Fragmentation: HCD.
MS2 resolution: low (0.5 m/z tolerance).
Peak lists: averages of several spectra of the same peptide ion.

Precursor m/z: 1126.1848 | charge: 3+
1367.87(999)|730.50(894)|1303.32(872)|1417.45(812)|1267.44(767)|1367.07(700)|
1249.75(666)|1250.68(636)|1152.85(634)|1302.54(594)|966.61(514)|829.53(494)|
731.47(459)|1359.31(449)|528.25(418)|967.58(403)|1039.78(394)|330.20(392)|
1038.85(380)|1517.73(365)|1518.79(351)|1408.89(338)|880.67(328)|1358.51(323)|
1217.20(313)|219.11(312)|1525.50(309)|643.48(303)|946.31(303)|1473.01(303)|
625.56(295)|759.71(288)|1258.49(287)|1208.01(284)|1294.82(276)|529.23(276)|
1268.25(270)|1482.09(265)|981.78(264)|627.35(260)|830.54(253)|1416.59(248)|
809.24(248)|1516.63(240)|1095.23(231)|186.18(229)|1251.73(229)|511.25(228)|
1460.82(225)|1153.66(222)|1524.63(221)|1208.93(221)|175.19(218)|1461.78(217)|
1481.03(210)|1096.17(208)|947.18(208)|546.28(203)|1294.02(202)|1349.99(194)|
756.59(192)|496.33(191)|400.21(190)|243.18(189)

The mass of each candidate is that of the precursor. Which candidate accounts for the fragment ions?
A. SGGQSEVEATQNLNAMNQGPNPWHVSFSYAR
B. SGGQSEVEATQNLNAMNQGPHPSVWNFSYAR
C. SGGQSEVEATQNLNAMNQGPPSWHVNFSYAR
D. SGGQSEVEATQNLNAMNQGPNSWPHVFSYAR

SGGQSEVEATQNLNAMNQGPNPWHVSFSYAR, listed as A. Counting the matched b and y ions gives 25 for A, 21 for B, 20 for C and 22 for D.

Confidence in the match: 0.99
Peak identities: b26++ at 1367.87; y6 at 730.50; y24++ at 1367.07; y10 at 1249.75; y10 isotope at 1250.68; y23++ at 1302.54; y8 at 966.61; y7 at 829.53; y6 isotope at 731.47; y8 isotope at 967.58; b4 at 330.20; y18++ at 1038.85; y13 at 1517.73; y13 isotope at 1518.79; y15++ at 880.67; y5 at 643.48; y16++ at 946.31; y13++ at 759.71; y17++ at 981.78; b7-H2O at 627.35; y7 isotope at 830.54; y25++ at 1416.59; y19++ at 1095.23; y12 at 1460.82; y27++ at 1524.63; y1 at 175.19; y12 isotope at 1461.78; y26++ at 1481.03; b6 at 546.28; y4 at 496.33; b5-NH3 at 400.21